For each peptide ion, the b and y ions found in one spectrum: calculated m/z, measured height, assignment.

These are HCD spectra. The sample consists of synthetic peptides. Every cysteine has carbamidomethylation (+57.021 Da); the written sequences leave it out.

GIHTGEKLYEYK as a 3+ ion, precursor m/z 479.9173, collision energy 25
147.113:12 <y1>|171.113:10 <b2>|301.645:1 <y4++>|308.172:21 <b3>|310.176:55 <y2>|358.187:12 <y5++>|362.193:7 <b7++>|409.219:7 <b4>|418.735:20 <b8++>|422.234:7 <y6++>
439.219:9 <y3>|466.241:4 <b5>|500.267:5 <b9++>|515.266:12 <y8++>|564.788:24 <b10++>|565.790:52 <y9++>|595.283:20 <b6>|602.282:46 <y4>|634.320:100 <y10++>|646.320:6 <b11++>
715.366:22 <y5>|723.378:13 <b7>|836.462:1 <b8>|843.461:2 <y6>|1029.525:2 <y8>

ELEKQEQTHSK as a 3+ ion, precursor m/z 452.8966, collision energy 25
147.113:18 <y1>|234.145:24 <y2>|243.134:6 <b2>|371.204:18 <y3>|429.209:24 <y7++>|472.251:47 <y4>|493.257:53 <y8++>|557.778:100 <y9++>|600.310:29 <y5>|605.789:29 <b10++>
614.320:18 <y10++>

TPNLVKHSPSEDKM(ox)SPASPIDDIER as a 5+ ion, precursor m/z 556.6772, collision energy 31
175.119:12 <y1>|199.108:5 <b2>|304.162:13 <y2>|313.151:2 <b3>|324.153:2 <y5++>|395.732:1 <b7++>|417.246:24 <y3>|426.235:3 <b4>|429.222:15 <y7++>|439.248:5 <b8++>
472.738:2 <y8++>|525.303:4 <b5>|531.291:1 <b10++>|532.273:29 <y4>|556.607:8 <b15+++>|588.958:2 <b16+++>|595.812:2 <b11++>|600.299:2 <y11++>|612.637:10 <b17+++>|641.647:24 <b18+++>
647.299:100 <y5>|653.325:4 <b12++>|673.998:4 <b19+++>|717.373:3 <b13++>|760.384:14 <y6>|834.406:4 <b15++>|857.436:6 <y7>|859.899:2 <y15++>|877.489:3 <b8>|918.451:2 <b17++>
944.468:2 <y8>

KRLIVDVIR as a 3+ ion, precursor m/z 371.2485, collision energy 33
175.119:31 <y1>|199.647:4 <b3++>|256.189:3 <b4++>|285.203:7 <b2>|288.203:31 <y2>|387.271:54 <y3>|398.287:11 <b3>|492.322:3 <y8++>|502.298:100 <y4>|511.371:19 <b4>
601.367:25 <y5>|610.440:3 <b5>|725.467:8 <b6>

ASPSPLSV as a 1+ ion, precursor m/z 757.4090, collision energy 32
205.118:11 <y2>|256.129:5 <b3>|318.202:4 <y3>|343.161:8 <b4>|415.255:100 <y4>|502.287:11 <y5>|553.298:9 <b6>|599.340:41 <y6>

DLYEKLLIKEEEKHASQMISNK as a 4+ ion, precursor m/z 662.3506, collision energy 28
147.113:12 <y1>|229.118:29 <b2>|261.156:12 <y2>|348.188:18 <y3>|392.182:6 <b3>|461.272:12 <y4>|508.253:24 <y9++>|553.610:12 <y14+++>|572.301:12 <y10++>|591.305:6 <y15+++>
592.312:12 <y5>|614.000:12 <b15+++>|623.358:6 <b10++>|643.011:6 <b16+++>|685.697:12 <b17+++>|701.343:12 <y12++>|709.393:24 <y18+++>|720.371:6 <y6>|729.377:12 <b18+++>|752.401:41 <b12++>
762.403:18 <b6>|765.865:24 <y13++>|767.072:12 <b19+++>|796.082:6 <b20+++>|806.761:100 <y20+++>|816.448:6 <b13++>|829.912:24 <y14++>|875.487:12 <b7>|878.440:24 <y8>|886.454:6 <y15++>
942.996:6 <y16++>|988.571:6 <b8>|999.538:12 <y17++>|1015.499:6 <y9>

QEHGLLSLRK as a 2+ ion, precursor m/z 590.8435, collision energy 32
147.113:11 <y1>|258.108:4 <b2>|303.214:4 <y2>|395.167:12 <b3>|416.298:4 <y3>|452.189:2 <b4>|462.293:100 <y8++>|503.330:24 <y4>|517.791:39 <b9++>|526.814:11 <y9++>
565.273:2 <b5>|616.414:31 <y5>|678.357:2 <b6>|729.498:18 <y6>|786.520:74 <y7>|878.473:2 <b8>|923.578:39 <y8>|1052.621:2 <y9>

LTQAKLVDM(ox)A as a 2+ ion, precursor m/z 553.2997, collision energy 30
215.139:100 <b2>|237.090:36 <y2>|343.198:11 <b3>|352.117:42 <y3>|414.235:33 <b4>|435.258:10 <b8++>|446.234:12 <y8++>|451.186:10 <y4>|496.758:20 <y9++>|508.776:7 <b9++>
542.330:11 <b5>|564.270:6 <y5>|655.414:24 <b6>|692.365:35 <y6>|754.482:39 <b7>|763.402:88 <y7>|869.509:28 <b8>|891.460:88 <y8>|992.508:33 <y9>

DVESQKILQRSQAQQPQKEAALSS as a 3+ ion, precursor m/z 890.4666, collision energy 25
193.082:22 <y2>|806.426:22 <b14++>|870.455:100 <b15++>|930.489:22 <y9>|935.492:11 <y17++>|983.011:33 <b17++>|992.035:22 <y18++>|1047.059:11 <b18++>|1182.617:22 <b21++>

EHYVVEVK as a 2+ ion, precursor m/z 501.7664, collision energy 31
147.113:57 <y1>|246.181:85 <y2>|267.109:80 <b2>|375.224:15 <y3>|430.172:42 <b3>|437.245:43 <y7++>|474.292:36 <y4>|529.241:20 <b4>|573.361:43 <y5>|628.309:25 <b5>
736.424:100 <y6>|757.352:20 <b6>|856.420:3 <b7>

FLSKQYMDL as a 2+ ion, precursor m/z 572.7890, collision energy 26
132.102:54 <y1>|247.129:47 <y2>|261.160:31 <b2>|378.169:7 <y3>|384.208:3 <b6++>|499.255:4 <y8++>|507.242:16 <b8++>|604.345:7 <b5>|669.291:4 <y5>|767.409:20 <b6>
797.386:5 <y6>|884.418:100 <y7>|898.449:31 <b7>|997.502:8 <y8>

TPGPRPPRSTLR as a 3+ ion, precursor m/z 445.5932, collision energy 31
175.119:100 <y1>|199.108:29 <b2>|256.129:8 <b3>|288.203:4 <y2>|389.251:8 <y3>|413.748:83 <y7++>|430.248:29 <b8++>|473.764:8 <b9++>|476.283:50 <y4>|509.283:12 <b5>
540.325:29 <y9++>|568.836:58 <y10++>|580.830:29 <b11++>|617.362:25 <y11++>